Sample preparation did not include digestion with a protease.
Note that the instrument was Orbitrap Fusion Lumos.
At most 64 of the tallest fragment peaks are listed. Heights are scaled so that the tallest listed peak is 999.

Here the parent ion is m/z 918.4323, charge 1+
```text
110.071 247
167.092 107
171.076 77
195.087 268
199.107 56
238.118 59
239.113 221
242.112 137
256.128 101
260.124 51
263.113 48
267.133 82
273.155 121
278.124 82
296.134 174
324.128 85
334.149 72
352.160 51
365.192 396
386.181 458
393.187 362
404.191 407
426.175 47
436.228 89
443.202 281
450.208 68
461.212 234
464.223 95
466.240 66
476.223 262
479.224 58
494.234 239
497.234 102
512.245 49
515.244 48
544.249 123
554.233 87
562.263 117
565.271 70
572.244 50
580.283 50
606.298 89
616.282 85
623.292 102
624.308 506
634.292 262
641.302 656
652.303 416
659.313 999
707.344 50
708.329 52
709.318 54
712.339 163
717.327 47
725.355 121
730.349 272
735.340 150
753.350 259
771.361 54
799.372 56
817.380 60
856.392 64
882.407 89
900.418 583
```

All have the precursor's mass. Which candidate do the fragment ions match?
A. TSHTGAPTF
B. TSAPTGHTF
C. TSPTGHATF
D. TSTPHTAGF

Candidate B.

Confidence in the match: 99%
Peak annotations: 267.133 y2, 404.191 y3, 461.212 y4, 562.263 y5, 659.313 y6, 730.349 y7, 817.380 y8, 260.124 b3, 515.244 b6, 652.303 b7, 753.350 b8, 386.181 y3-H2O, 443.202 y4-H2O, 544.249 y5-H2O, 641.302 y6-H2O, 712.339 y7-H2O, 799.372 y8-H2O, 497.234 b6-H2O, 634.292 b7-H2O, 735.340 b8-H2O, 624.308 a7, 725.355 a8, 900.418 parent-H2O, 167.092 internal GH-CO, 195.087 internal GH, 199.107 internal PT, 238.118 internal SAP-H2O, 239.113 internal HT, 256.128 internal SAP, 278.124 internal TGH-H2O, 296.134 internal TGH, 393.187 internal PTGH, 494.234 internal PTGHT, 110.071 imm H